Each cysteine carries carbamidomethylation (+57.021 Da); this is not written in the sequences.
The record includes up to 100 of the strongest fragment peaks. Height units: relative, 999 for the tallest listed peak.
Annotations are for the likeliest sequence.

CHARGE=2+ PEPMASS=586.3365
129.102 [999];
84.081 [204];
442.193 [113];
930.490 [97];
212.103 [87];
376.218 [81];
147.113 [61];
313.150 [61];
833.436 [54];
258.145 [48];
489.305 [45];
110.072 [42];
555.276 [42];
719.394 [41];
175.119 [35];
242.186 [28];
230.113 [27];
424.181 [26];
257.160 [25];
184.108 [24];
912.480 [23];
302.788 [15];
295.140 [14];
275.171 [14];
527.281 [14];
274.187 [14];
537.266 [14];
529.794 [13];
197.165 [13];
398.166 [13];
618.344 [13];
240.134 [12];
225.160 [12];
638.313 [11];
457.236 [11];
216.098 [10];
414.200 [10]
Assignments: [(147.113, "y1 +K"), (275.171, "y2 +Q"), (376.218, "y3 +T"), (489.305, "y4 +I"), (618.344, "y5 +E"), (719.394, "y6 +T"), (833.436, "y7 +N"), (930.490, "y8 +P"), (529.794, "y9++ +K"), (242.186, "b2 +IK"), (129.102, "y1-H2O"), (257.160, "y2-H2O"), (258.145, "y2-NH3"), (912.480, "y8-H2O"), (457.236, "y8-NH3++"), (225.160, "b2-NH3"), (295.140, "int. PNT-H2O"), (313.150, "int. PNT"), (442.193, "int. PNTE"), (555.276, "int. PNTEI"), (84.081, "Imm-K-NH3")]
Peptide call: IKPNTEITQK
Confidence: 99%
Formula: C51H90N14O17; Calculated monoisotopic mass: 1170.6608 Da; Matched intensity: 84%; Protein: Proteasome component ECM29 (ECM29, P38737); Position in protein: 1708-1717; Taxon: Saccharomyces cerevisiae; Measured neutral mass: 1170.658 Da; Order not shown by the fragments: none

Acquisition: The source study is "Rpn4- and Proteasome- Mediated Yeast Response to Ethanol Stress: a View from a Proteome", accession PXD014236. The sample was taken from Saccharomyces cerevisiae. Baker's yeast strains (wild type, RPN4 deletion, and reduced-proteasome PRE1 promoter mutant) were exposed briefly to ethanol. The proteomes were compared to see how the ubiquitin-proteasome system and Rpn4 shape the ethanol stress response. Experimental condition: medium: YPD. Proteins were subjected to digestion with trypsin. MS used: Q Exactive HF.